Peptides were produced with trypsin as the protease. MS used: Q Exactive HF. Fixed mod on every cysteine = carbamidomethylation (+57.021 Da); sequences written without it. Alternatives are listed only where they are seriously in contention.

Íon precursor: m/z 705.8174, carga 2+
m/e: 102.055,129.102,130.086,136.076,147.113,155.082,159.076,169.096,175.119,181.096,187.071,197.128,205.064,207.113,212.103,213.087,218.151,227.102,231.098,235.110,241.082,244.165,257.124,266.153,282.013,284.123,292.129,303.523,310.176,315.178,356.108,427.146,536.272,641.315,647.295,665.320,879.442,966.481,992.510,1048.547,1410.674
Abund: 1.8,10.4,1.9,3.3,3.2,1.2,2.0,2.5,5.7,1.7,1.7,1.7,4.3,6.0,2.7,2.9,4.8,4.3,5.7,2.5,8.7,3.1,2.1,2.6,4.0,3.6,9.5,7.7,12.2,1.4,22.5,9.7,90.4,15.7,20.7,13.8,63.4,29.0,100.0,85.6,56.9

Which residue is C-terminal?
It is lysine (K).

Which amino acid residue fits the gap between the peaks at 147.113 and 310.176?
Measured gap 163.063 versus residue mass 163.063: a match to tyrosine (Y).

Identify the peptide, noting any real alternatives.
{"EEDASTLEPEYK": "firm"}

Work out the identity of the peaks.
mz,ion
147.113,y1
310.176,y2
536.272,y4
665.320,y5
879.442,y7
966.481,y8
129.102,y1-H2O
130.086,y1-NH3
647.295,y5-H2O
241.082,b2-H2O
356.108,b3-H2O
427.146,b4-H2O
102.055,a1
231.098,a2
159.076,int AS
187.071,int DA
227.102,int EP
136.076,imm. Y